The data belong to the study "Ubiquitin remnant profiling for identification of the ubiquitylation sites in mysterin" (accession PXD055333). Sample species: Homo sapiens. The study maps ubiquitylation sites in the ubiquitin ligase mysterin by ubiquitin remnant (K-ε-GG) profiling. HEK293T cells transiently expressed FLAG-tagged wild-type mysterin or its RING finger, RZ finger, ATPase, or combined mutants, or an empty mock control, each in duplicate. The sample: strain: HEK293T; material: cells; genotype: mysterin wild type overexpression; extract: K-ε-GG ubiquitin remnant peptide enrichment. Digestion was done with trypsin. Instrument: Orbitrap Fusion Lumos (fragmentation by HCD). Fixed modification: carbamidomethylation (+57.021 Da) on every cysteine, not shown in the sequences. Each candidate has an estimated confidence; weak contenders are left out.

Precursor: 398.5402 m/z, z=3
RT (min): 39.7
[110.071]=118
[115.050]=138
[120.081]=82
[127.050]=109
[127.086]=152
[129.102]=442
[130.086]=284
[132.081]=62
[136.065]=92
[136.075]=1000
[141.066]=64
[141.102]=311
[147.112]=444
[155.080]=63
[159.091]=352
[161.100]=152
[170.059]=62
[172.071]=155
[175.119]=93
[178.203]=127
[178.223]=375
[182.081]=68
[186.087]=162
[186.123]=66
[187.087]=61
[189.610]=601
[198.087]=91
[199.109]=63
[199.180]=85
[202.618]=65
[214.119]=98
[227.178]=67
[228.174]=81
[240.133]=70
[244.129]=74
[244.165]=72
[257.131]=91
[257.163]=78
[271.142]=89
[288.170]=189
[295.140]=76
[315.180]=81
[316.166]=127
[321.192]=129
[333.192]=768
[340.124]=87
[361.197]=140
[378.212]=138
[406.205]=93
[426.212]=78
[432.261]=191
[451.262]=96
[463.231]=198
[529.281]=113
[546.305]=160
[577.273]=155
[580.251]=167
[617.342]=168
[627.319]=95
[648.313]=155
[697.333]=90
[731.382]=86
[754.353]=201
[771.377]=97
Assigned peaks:
129.102 → y1-H2O
130.086 → y1-NH3
136.075 → imm(Y)
147.112 → y1
159.091 → imm(W)
172.071 → GN internal
186.087 → NA internal
186.123 → NV-CO internal
214.119 → NV internal
315.180 → y2-H2O
316.166 → y2-NH3
333.192 → y2
378.212 → a2
406.205 → b2
432.261 → y3
463.231 → b3
529.281 → y4-NH3
546.305 → y4
577.273 → b4
617.342 → y5
648.313 → b5
731.382 → y6
771.377 → y7-NH3
Best candidate: K[+114.0429]YGNANVWK (0.99)
Modified residues: a diglycine remnant of ubiquitin on K1 | Calculated monoisotopic mass: 1192.5989 Da | Error: -0.1 ppm | Intensity explained: 53% | Bond coverage: 7 of 8 | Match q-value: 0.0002 | Observed mass: 1192.599 Da | Order not fixed by the main ion series: K1-Y2